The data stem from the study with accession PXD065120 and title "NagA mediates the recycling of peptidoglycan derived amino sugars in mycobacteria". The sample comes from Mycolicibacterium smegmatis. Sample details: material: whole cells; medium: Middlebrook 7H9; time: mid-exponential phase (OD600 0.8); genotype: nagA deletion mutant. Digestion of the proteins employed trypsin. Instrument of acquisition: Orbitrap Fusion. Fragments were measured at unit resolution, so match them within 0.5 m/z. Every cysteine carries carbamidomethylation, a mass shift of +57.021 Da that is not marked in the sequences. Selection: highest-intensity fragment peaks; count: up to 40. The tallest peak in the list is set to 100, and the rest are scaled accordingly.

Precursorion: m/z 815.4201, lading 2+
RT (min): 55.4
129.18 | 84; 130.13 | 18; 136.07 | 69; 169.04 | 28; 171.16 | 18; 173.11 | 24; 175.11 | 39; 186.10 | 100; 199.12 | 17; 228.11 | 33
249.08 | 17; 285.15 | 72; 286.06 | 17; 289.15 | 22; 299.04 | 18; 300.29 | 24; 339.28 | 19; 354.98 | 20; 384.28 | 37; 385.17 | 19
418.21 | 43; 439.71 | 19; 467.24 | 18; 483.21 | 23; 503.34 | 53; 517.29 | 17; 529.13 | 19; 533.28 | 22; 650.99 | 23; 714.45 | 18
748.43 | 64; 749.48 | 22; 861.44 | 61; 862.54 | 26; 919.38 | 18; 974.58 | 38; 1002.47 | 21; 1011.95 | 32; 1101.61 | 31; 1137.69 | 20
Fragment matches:
* 503.34 = y5
* 1002.47 = y10
* 1101.61 = y11
* 529.13 = b6
* 129.18 = y1-H2O
* 186.10 = y2-H2O
* 714.45 = y7-NH3
* 173.11 = a2
Candidate sequences:
1) AEGATVVVGDIDPTTGK | 75%
2) QRYWARNHVGWR selected as M+1 | 5%
3) none of these | 20%
Observed mass: 1628.826 Da